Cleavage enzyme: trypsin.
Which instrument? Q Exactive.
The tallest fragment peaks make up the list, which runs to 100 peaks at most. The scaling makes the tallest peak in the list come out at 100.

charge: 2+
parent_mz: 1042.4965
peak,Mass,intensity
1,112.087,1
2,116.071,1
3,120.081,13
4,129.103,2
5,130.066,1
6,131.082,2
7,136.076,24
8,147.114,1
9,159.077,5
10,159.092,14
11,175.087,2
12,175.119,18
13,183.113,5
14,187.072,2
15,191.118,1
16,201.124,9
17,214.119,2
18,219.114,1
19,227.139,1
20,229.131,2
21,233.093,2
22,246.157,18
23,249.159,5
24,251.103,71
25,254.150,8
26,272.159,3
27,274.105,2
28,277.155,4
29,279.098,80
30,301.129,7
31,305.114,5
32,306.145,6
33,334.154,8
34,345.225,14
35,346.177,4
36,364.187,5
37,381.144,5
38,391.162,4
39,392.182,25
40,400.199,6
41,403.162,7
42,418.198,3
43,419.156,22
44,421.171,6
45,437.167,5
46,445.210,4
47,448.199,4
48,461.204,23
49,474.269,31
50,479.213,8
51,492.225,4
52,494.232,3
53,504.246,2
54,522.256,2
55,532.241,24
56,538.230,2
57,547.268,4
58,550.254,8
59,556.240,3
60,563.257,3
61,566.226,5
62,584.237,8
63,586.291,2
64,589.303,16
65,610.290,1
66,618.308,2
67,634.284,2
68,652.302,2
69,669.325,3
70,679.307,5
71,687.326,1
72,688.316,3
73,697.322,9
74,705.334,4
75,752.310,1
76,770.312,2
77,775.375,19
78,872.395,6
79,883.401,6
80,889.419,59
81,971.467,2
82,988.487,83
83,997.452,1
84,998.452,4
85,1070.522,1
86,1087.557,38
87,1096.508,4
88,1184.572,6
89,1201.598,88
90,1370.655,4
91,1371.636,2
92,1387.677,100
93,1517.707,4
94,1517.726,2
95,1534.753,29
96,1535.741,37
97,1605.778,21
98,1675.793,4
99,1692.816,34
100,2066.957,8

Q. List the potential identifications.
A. DYISAFWNVVNWDEVAR (99%)

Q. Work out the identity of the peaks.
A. 112.087 is R-NH3 immonium; 120.081 is F immonium; 131.082 is int SA-CO; 136.076 is Y immonium; 159.077 is int SA; 159.092 is W immonium; 175.119 is y1; 183.113 is int IS-H2O; 191.118 is int AF-CO; 201.124 is int IS; 214.119 is int NV; 219.114 is int AF; 229.131 is y2-NH3; 246.157 is y2; 249.159 is int YI-CO; 251.103 is a2; 254.150 is int ISA-H2O; 272.159 is int ISA; 277.155 is int YI; 279.098 is b2; 301.129 is int WN; 306.145 is int SAF; 334.154 is int FW; 345.225 is y3; 364.187 is a3; 392.182 is b3; 400.199 is int WNV; 448.199 is int FWN; 461.204 is b4-H2O; 474.269 is y4; 479.213 is b4; 492.225 is int SAFW; 522.256 is a5; 532.241 is b5-H2O; 547.268 is int FWNV; 550.254 is b5; 669.325 is a6; 679.307 is b6-H2O; 697.322 is b6; 775.375 is y6; 872.395 is y7-NH3; 883.401 is b7; 889.419 is y7; 971.467 is y8-NH3; 988.487 is y8; 997.452 is b8; 1070.522 is y9-NH3; 1087.557 is y9; 1096.508 is b9; 1184.572 is y10-NH3; 1201.598 is y10; 1370.655 is y11-NH3; 1387.677 is y11; 1517.726 is y12-NH3; 1534.753 is y12; 1605.778 is y13; 1675.793 is y14-NH3; 1692.816 is y14